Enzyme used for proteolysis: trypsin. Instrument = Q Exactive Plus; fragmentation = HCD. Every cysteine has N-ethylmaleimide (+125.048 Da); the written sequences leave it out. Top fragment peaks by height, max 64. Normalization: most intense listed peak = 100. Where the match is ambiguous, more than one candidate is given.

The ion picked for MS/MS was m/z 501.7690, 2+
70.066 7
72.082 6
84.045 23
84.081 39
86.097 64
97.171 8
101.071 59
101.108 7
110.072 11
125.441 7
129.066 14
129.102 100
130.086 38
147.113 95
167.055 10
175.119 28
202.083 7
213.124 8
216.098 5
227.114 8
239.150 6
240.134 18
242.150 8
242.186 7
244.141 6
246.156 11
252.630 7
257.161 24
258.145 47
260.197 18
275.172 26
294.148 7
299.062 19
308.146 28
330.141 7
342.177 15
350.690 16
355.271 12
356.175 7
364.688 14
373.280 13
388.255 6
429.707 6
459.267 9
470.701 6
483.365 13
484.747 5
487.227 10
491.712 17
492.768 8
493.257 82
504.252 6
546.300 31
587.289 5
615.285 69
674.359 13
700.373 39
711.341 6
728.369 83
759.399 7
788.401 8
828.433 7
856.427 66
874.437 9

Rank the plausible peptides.
SRENQLQK
How sure: firm, 99%

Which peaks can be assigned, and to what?
y1-H2O 129.10, y1 147.11, b6 728.37, p-NH3 2+ 493.26, b5 615.29, b7 856.43, immonium L/I 86.10, immonium Q 101.07, y2-NH3 258.15, a6 700.37, immonium K-NH3 84.08, y1-NH3 130.09, b5 2+ 308.15, y2 275.17, y2-H2O 257.16, immonium E-H2O 84.05, b6 2+ 364.69, b4 487.23, b2-NH3 227.11, QL internal 242.15, p-H2O 2+ 492.77, y6 759.40, b6-NH3 2+ 356.18, immonium K 101.11, a7 828.43, b6-NH3 711.34, y3 388.26, b2 244.14, a5 587.29

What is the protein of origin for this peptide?
Rho-associated protein kinase (Rok, Q9U779), residues 813 to 820.

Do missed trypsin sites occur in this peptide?
Total missed: 1 (after R2).

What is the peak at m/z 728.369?
m/z 728.369 = b6; the first 6 residues (SRENQL), charge 1+.

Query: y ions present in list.
y1, y2, y3 and y6.